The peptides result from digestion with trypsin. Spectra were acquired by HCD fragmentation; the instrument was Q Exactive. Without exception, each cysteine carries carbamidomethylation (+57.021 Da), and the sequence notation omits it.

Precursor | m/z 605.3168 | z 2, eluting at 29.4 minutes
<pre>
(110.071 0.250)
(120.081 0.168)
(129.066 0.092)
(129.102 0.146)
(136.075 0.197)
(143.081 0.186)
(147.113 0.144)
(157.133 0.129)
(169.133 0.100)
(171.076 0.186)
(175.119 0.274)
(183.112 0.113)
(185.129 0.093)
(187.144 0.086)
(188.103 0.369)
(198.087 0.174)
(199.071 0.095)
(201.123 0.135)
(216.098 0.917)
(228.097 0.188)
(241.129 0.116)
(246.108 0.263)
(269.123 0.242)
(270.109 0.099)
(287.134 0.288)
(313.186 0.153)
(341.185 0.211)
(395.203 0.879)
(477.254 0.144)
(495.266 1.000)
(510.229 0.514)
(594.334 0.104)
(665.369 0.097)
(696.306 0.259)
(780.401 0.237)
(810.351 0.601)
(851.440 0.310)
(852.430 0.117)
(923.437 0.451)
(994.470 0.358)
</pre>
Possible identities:
1) SGTIADAVPGHGK	0.99
Modifications: none
Elemental formula: C51H84N16O18
Cleavages seen: 7 of 12
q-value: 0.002
From protein: L-type lectin-like domain-containing protein (BJF96_g3183, A0A2J8FIW8)
Position in protein: 435-447
Organism: Verticillium dahliae
Precursor neutral mass: 1208.619 Da
Specificity: one end was not made by the enzyme
Residues whose order the peaks leave open: S1-T3, P9-G12
Annotation:
mz,ion
147.113,y1
495.266,y5
594.334,y6
665.369,y7
780.401,y8
851.440,y9
246.108,b3
129.102,y1-H2O
228.097,b3-H2O
341.185,b4-H2O
110.071,imm. H